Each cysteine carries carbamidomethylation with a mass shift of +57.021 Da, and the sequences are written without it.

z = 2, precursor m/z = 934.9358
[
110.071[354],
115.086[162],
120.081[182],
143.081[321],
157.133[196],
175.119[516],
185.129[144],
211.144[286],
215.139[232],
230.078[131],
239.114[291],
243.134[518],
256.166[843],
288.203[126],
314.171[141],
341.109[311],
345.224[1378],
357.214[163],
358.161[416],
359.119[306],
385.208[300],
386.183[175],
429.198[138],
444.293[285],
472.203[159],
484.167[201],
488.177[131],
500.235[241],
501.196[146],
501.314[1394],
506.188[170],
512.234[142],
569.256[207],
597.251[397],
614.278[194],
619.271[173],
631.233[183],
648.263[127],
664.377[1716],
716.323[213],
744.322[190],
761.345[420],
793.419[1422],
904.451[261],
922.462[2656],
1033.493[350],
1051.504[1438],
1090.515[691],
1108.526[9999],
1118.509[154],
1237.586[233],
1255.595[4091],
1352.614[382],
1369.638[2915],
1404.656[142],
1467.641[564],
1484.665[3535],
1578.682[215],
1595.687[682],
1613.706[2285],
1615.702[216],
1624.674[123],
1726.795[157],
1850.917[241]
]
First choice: AAIEDNFGEEEYGVGLR, 99%
PTMs: none; Theoretical neutral mass: 1867.8588 Da; Precursor error: -0.9 ppm; Bond coverage: 15 of 16; Cleavage: one end was not made by the enzyme
Fragment matches:
[
110.071[354] <?>,
115.086[162] <a2+>,
120.081[182] <Imm-F>,
143.081[321] <b2+>,
157.133[196] <int. AI-CO>,
175.119[516] <y1+>,
185.129[144] <int. AI>,
211.144[286] <?>,
215.139[232] <int. IE-CO>,
230.078[131] <int. DN>,
239.114[291] <?>,
243.134[518] <int. IE>,
256.166[843] <b3+>,
288.203[126] <y2+>,
314.171[141] <int. AIE>,
341.109[311] <int. EDN-H2O>,
345.224[1378] <y3+>,
357.214[163] <a4+>,
358.161[416] <int. IED>,
359.119[306] <int. EDN>,
385.208[300] <b4+>,
386.183[175] <?>,
429.198[138] <int. AIED>,
444.293[285] <y4+>,
472.203[159] <int. IEDN>,
484.167[201] <?>,
488.177[131] <?>,
500.235[241] <b5+>,
501.196[146] <?>,
501.314[1394] <y5+>,
506.188[170] <int. EDNF>,
512.234[142] <?>,
569.256[207] <?>,
597.251[397] <b6-NH3+>,
614.278[194] <b6+>,
619.271[173] <?>,
631.233[183] <?>,
648.263[127] <?>,
664.377[1716] <y6+>,
716.323[213] <?>,
744.322[190] <b7-NH3+>,
761.345[420] <b7+>,
793.419[1422] <y7+>,
904.451[261] <y8-H2O+>,
922.462[2656] <y8+>,
1033.493[350] <y9-H2O+>,
1051.504[1438] <y9+>,
1090.515[691] <y10-H2O+>,
1108.526[9999] <y10+>,
1118.509[154] <?>,
1237.586[233] <y11-H2O+>,
1255.595[4091] <y11+>,
1352.614[382] <y12-NH3+>,
1369.638[2915] <y12+>,
1404.656[142] <?>,
1467.641[564] <y13-NH3+>,
1484.665[3535] <y13+>,
1578.682[215] <?>,
1595.687[682] <y14-H2O+>,
1613.706[2285] <y14+>,
1615.702[216] <?>,
1624.674[123] <?>,
1726.795[157] <y15+>,
1850.917[241] <?>
]

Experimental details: The peptides result from digestion with trypsin. Acquisition instrument: Orbitrap Exploris 480.